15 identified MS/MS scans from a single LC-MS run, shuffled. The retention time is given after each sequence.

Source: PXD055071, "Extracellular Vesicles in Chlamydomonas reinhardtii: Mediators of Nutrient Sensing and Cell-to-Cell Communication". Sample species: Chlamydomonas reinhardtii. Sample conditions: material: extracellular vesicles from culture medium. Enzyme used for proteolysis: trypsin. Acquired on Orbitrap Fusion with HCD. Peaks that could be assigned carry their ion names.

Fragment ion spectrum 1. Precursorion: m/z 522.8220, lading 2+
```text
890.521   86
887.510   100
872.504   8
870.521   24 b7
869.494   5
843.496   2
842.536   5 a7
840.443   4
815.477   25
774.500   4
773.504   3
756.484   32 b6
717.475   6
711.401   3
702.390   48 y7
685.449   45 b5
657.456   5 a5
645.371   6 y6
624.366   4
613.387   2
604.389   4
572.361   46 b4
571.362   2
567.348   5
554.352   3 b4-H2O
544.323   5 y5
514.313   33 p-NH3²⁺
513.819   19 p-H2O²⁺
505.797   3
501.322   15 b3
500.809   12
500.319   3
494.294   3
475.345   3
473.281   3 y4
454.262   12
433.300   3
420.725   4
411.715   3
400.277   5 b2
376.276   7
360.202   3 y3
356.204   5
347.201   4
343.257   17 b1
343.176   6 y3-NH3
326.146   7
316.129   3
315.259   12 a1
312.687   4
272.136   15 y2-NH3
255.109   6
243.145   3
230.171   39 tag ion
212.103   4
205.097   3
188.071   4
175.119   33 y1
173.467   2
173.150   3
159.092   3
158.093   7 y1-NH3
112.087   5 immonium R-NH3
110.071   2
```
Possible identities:
1. [TMT6plex]-LGTALANR, probability 99%
tR = 14.9 min

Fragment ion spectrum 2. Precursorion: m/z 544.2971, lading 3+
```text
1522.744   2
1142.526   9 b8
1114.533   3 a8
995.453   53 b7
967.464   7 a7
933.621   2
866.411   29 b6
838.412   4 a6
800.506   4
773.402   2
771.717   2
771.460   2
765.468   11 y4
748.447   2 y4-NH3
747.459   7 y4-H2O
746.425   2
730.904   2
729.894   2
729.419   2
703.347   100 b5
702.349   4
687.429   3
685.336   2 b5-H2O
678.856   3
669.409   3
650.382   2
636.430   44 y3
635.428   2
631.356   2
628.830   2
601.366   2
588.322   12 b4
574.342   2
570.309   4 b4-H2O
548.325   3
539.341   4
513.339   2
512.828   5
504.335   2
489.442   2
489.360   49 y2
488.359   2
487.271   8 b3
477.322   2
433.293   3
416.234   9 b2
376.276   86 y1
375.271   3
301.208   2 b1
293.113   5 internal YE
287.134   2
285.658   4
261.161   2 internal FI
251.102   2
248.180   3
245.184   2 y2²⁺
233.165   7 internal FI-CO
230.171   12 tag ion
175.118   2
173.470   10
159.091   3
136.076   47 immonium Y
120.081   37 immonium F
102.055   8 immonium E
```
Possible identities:
1. [TMT6plex]-ADATDYEFIK[TMT6plex], probability 99%
tR = 24.1 min

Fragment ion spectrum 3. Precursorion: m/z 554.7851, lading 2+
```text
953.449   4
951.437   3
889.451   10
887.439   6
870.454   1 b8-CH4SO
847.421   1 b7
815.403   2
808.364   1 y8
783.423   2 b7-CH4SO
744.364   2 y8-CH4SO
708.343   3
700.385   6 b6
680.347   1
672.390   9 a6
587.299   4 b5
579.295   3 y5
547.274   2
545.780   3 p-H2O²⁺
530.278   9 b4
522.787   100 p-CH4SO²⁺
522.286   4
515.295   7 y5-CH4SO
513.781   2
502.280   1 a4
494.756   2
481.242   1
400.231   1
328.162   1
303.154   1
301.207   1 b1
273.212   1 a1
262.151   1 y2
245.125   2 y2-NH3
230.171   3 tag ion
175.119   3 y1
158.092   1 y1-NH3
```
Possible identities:
1. [TMT6plex]-AGGDGIM[Oxidation]SR, probability 99%
tR = 6.1 min

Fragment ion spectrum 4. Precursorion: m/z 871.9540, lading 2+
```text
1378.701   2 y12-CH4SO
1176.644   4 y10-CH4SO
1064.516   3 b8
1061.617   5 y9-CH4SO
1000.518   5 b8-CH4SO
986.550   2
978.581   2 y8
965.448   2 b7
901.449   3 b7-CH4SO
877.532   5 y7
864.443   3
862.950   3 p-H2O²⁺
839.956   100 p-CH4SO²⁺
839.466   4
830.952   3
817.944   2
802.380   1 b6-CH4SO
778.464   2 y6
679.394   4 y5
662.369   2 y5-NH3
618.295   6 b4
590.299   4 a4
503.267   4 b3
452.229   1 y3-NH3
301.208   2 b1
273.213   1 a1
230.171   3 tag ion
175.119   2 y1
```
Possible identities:
1. [TMT6plex]-ASDDM[Oxidation]TVVPLFFR, probability 99%
tR = 32.6 min

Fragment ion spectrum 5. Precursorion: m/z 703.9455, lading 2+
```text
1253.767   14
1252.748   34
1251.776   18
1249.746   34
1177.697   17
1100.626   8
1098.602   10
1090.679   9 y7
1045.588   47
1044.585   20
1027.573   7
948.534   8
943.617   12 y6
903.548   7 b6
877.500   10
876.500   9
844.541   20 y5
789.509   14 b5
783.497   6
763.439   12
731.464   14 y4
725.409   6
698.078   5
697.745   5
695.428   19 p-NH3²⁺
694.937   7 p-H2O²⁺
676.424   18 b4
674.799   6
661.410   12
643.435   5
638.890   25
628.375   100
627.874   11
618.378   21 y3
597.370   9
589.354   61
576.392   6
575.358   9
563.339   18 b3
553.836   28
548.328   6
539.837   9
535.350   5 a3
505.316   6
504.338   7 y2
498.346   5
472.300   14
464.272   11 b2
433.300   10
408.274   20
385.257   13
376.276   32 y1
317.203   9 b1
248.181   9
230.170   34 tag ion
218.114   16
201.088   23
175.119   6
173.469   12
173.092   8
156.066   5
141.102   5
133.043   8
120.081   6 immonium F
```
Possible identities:
1. [TMT6plex]-SFVLINQK[TMT6plex], probability 99%
tR = 25.7 min

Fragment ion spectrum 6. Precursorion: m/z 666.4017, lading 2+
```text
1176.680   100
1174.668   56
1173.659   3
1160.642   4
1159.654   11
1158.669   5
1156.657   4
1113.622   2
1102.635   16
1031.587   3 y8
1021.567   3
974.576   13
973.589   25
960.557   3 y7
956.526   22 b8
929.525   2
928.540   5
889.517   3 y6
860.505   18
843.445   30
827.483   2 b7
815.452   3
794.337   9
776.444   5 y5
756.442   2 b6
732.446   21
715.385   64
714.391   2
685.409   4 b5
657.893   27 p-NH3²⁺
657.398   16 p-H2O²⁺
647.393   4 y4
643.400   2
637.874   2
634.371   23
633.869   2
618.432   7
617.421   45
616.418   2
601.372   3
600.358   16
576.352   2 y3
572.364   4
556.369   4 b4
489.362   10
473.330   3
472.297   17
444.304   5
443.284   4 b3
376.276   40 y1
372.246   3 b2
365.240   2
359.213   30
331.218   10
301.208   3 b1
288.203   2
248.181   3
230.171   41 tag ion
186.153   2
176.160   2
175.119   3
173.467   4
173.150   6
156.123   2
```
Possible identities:
1. [TMT6plex]-AAAIEAAEK[TMT6plex], probability 98%
Probable co-eluting peptide: [TMT6plex]-ELQDQIK[TMT6plex] (2+), giving 472.297 is b2, 489.362 is y2, 600.358 is b3, 617.421 is y3, 715.385 is b4, 732.446 is y4, 843.445 is b5, 860.505 is y5, 973.589 is y6
tR = 16.0 min

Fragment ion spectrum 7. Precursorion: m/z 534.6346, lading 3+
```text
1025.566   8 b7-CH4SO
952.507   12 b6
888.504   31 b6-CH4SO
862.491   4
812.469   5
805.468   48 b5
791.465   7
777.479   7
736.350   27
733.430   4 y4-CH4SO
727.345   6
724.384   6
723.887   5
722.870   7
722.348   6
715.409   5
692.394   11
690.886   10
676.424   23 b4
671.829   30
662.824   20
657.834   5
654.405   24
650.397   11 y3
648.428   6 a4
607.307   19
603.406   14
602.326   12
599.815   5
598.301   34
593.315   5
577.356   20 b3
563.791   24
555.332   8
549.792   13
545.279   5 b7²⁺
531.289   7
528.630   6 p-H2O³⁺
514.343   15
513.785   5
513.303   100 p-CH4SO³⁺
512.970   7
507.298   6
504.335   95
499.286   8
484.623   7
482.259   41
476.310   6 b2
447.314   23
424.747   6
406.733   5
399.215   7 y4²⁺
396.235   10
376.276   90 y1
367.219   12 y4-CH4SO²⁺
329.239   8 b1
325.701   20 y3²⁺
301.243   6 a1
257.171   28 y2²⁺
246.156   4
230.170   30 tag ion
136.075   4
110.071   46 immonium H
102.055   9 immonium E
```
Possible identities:
1. [TMT6plex]-VFTVEM[Oxidation]HHK[TMT6plex], probability 99%
tR = 13.8 min

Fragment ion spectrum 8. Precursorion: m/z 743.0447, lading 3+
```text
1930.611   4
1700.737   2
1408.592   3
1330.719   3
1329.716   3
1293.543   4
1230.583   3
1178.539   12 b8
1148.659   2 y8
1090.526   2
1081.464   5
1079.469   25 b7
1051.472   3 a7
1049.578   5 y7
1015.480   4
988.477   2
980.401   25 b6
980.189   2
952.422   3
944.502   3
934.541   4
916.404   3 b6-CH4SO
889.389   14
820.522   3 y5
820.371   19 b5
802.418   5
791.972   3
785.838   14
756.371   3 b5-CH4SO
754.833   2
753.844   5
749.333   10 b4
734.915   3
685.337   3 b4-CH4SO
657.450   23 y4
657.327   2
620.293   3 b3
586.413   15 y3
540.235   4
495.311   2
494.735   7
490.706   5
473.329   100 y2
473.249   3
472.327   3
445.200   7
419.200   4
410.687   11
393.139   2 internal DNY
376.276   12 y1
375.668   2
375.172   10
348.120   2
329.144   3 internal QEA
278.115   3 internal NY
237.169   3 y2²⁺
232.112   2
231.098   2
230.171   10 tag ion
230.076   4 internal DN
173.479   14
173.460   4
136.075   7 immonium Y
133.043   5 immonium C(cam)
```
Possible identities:
1. [TMT6plex]-DM[Oxidation]QEAC[Carbamidomethyl]VVDNYALPK[TMT6plex], probability 99%
tR = 23.4 min

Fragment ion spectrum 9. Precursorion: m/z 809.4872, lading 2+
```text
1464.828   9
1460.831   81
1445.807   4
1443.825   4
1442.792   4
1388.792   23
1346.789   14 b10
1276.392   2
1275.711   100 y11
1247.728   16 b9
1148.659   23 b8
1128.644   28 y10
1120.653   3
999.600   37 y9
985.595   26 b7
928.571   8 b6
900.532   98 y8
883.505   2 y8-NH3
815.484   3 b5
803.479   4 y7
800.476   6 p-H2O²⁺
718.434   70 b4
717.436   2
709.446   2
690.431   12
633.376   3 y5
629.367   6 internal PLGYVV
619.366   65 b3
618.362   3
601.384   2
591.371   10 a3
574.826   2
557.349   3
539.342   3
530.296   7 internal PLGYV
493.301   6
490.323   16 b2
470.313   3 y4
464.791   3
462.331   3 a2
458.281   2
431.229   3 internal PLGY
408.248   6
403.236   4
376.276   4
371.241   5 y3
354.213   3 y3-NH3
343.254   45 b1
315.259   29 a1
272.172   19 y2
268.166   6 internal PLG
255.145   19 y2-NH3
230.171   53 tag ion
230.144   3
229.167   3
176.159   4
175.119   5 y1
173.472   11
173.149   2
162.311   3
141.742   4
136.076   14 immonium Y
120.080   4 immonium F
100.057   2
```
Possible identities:
1. [TMT6plex]-IFEVPLGYVVPR, probability 90%
tR = 35.9 min

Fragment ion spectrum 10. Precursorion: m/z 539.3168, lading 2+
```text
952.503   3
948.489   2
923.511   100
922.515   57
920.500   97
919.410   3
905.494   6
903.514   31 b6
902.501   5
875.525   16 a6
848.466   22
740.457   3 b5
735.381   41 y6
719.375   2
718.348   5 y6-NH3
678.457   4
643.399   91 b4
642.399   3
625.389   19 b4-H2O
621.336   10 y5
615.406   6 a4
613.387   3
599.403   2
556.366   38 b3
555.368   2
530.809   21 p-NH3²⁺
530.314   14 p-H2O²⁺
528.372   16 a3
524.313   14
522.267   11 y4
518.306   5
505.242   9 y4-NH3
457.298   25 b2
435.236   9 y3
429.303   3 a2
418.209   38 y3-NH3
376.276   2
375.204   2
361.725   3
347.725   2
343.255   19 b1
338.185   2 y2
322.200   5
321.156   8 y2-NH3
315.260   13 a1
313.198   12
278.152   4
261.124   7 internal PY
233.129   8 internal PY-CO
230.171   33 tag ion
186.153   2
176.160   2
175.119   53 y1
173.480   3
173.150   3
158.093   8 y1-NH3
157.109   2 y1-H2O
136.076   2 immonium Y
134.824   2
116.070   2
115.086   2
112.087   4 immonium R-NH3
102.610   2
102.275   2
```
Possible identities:
1. [TMT6plex]-LNVSPYR, probability 99%
tR = 16.0 min

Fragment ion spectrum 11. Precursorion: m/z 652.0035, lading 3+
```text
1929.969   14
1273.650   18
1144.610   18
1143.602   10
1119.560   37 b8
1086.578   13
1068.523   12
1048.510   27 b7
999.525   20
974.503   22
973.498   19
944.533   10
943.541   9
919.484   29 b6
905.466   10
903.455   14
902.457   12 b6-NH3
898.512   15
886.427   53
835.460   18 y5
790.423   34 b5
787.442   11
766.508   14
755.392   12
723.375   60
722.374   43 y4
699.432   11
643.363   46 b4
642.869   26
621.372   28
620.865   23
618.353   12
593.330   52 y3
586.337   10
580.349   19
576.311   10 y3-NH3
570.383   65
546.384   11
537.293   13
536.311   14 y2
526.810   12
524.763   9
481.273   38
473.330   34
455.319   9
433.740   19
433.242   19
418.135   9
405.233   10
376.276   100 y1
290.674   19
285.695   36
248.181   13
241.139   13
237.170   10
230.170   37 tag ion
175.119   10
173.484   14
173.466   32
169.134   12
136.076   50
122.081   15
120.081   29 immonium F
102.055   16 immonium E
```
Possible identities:
1. [TMT6plex]-QLGDFEEALEGC[Carbamidomethyl]K[TMT6plex], probability 99%
tR = 30.4 min

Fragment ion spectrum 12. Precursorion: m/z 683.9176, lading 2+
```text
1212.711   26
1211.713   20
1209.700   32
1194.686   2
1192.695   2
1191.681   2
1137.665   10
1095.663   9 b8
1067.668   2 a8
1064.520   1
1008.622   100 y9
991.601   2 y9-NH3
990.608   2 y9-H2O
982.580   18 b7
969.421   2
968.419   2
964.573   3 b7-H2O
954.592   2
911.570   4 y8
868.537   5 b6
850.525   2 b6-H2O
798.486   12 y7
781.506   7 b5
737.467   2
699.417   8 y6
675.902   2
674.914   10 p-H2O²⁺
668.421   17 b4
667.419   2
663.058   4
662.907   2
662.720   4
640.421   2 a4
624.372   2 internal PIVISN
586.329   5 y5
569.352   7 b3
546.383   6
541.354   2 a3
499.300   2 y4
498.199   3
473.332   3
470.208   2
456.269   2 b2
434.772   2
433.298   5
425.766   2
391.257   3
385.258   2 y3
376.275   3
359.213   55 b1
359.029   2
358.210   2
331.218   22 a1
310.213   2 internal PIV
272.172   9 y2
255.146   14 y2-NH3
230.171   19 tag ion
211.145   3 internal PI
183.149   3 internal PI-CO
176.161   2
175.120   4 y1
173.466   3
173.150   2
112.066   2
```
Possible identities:
1. [TMT6plex]-EPIVISNIPR, probability 99%
tR = 23.9 min

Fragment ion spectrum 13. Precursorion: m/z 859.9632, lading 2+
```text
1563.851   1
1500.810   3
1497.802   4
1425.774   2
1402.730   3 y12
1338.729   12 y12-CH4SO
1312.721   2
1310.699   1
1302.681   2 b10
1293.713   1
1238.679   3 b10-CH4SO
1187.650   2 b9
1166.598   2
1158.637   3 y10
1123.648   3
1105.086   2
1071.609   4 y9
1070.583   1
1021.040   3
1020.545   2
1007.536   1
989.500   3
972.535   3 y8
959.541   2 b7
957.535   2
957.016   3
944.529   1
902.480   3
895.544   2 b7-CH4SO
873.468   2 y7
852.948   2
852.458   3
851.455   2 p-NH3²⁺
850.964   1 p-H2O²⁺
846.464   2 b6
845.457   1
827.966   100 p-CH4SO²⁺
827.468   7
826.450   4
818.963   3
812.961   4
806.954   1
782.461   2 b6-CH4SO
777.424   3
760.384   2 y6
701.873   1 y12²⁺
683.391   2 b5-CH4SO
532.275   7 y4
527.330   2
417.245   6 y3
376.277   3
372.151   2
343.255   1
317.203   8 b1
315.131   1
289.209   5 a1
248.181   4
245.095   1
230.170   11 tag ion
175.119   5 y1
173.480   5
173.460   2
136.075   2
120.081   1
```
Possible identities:
1. [TMT6plex]-SPM[Oxidation]SVVILDDIER, probability 99%
tR = 28.2 min

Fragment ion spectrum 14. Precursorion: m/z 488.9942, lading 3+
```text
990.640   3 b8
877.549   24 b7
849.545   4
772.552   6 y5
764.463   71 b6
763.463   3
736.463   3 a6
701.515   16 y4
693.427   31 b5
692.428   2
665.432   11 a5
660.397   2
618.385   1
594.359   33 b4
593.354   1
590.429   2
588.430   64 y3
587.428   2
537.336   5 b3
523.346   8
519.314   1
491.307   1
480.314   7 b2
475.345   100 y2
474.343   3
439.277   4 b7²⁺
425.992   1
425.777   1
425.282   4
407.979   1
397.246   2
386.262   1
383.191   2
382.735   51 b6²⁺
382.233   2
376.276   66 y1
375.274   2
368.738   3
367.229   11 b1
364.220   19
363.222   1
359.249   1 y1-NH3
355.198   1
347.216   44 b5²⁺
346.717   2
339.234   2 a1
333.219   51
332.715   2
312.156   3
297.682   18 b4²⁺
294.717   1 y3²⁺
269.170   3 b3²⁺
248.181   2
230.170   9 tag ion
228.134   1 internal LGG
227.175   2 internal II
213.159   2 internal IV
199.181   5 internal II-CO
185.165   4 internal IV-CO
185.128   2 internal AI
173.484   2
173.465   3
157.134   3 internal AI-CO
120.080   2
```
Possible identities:
1. [TMT6plex]-HLGGVAIIVK[TMT6plex], probability 99%
tR = 23.7 min

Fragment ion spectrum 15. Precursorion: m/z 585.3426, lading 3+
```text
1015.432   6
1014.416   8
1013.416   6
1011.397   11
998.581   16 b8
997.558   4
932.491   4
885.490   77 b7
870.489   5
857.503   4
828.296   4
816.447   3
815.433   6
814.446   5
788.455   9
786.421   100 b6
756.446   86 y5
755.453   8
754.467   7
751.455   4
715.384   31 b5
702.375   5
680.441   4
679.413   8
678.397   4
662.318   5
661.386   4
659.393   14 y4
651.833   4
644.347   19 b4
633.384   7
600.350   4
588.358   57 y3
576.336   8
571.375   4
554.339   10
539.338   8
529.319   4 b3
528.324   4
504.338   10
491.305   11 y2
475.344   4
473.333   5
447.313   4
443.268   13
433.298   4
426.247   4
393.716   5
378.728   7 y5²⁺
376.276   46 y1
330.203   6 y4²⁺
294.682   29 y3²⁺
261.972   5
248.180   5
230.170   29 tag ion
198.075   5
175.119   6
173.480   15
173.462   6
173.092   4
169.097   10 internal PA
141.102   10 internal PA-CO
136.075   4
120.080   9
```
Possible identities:
1. [TMT6plex]-EAVDAAVIPAPDK[TMT6plex], probability 99%
tR = 22.6 min